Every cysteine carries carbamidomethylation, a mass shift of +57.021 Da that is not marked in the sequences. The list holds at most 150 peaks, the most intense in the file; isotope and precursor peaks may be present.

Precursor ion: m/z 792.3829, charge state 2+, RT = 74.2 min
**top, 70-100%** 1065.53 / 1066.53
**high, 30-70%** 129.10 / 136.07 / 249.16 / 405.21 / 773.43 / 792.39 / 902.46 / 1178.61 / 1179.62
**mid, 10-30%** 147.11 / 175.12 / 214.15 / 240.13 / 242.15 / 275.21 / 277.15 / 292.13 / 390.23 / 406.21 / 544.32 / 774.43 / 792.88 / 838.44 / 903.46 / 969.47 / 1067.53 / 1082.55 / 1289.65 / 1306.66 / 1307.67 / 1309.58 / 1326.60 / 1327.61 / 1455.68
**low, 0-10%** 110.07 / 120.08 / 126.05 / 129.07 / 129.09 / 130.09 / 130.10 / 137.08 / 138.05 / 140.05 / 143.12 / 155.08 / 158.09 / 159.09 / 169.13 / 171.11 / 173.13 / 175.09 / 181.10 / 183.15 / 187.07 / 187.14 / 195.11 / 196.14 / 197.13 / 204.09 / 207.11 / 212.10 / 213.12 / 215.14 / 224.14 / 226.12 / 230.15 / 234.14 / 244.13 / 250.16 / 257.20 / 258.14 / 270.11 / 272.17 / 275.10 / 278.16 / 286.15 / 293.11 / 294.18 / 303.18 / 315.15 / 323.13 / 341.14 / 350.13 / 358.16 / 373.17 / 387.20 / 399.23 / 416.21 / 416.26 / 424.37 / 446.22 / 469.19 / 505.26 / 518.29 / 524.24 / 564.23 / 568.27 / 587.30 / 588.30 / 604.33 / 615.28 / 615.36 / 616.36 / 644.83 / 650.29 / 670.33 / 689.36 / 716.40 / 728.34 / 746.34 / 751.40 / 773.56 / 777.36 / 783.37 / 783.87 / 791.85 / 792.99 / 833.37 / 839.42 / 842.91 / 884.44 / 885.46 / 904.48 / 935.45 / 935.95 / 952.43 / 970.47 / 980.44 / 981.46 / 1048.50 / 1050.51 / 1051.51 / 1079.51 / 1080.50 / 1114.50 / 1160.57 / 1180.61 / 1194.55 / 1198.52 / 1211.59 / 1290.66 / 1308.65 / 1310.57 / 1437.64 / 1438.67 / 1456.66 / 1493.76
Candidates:
1) KEDELMSFVDDKK, probability 99%
Monoisotopic mass: 1582.7549 Da | Precursor mass error: -2.3 ppm | Explained intensity: 41% | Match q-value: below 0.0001 | Protein: Thioredoxin-related transmembrane protein 1,Thioredoxin-related transmembrane protein 4 (MEDL_69172, A0A8S3VL69) | Position in protein: 88-100 | Taxon: Mytilus edulis
Assignments: 1065.53 (y9-NH3); 1066.53 (y9-NH3 isotope); 129.10 (y1-H2O); 792.39 (prec++); 838.44 (y7); 275.21 (y2); 969.47 (y8); 1326.60 (y11); 1067.53 (y9-NH3 2nd isotope); 1309.58 (b11); 1455.68 (y12); 1082.55 (y9); 1327.61 (y11 isotope); 147.11 (y1); 390.23 (y3); 240.13 (b2-H2O); 1194.55 (b10); 783.87 (prec-NH3++); 980.44 (b8); 970.47 (y8 isotope); 505.26 (y4); 1211.59 (y10); 130.09 (y1-NH3); 783.37 (prec-H2O++); 1079.51 (b9); 746.34 (b6); 120.08 (imm. F); 751.40 (y6); 1437.64 (b12); 604.33 (y5); 373.17 (b3); 258.14 (b2); 833.37 (b7); 587.30 (y5-NH3); 728.34 (y12++); 952.43 (y8-NH3); 1051.51 (a9); 230.15 (a2); 588.30 (y5-NH3 isotope); 257.20 (y2-H2O); 130.10 (y1-H2O isotope)

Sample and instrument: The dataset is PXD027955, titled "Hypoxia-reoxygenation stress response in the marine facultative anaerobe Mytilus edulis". Sample organism: Mytilus edulis. Experimental condition: material: digestive gland mitochondria; extract: phosphoprotein enrichment; treatment: hypoxia-reoxygenation (10 min anoxia, 15 min reoxygenation). Proteins were digested with trypsin. Measured on Q Exactive.